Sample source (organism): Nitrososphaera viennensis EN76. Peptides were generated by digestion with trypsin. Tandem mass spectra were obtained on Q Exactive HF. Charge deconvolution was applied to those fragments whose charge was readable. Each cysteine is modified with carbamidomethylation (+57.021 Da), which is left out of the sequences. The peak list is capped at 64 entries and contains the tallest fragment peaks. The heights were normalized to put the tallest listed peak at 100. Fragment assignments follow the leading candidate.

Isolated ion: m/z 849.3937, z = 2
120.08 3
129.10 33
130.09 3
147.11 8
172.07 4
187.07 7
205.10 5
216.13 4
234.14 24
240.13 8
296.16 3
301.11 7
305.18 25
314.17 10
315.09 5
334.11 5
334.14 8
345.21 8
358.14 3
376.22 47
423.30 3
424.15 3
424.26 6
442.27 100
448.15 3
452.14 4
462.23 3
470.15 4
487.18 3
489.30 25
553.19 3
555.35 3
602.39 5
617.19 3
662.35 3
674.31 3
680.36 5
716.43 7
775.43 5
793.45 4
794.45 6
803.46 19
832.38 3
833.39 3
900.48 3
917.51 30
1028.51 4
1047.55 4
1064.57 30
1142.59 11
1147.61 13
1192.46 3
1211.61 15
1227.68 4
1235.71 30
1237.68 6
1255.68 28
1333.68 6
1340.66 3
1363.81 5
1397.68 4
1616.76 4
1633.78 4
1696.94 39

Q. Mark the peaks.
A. 147.11 (y1) | 234.14 (y2) | 305.18 (y3) | 376.22 (y4) | 489.30 (y5) | 602.39 (y6) | 716.43 (y7) | 803.46 (y8) | 917.51 (y9) | 1064.57 (y10) | 1211.61 (y11) | 1340.66 (y12) | 1397.68 (y13) | 187.07 (b2) | 301.11 (b3) | 358.14 (b4) | 487.18 (b5) | 129.10 (y1-H2O) | 130.09 (y1-NH3) | 216.13 (y2-H2O) | 900.48 (y9-NH3) | 1047.55 (y10-NH3) | 1147.61 (y11-CH4SO) | 1333.68 (y13-CH4SO) | 470.15 (b5-NH3) | 617.19 (b6-NH3) | 1192.46 (b11-NH3) | 172.07 (NG internal) | 334.11 (GEM(+15.99) internal) | 448.15 (NGEM(+15.99) internal) | 120.08 (imm(F))

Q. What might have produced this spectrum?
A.
#1 ADNGEM(+15.99)FNSNIIAASK [99%]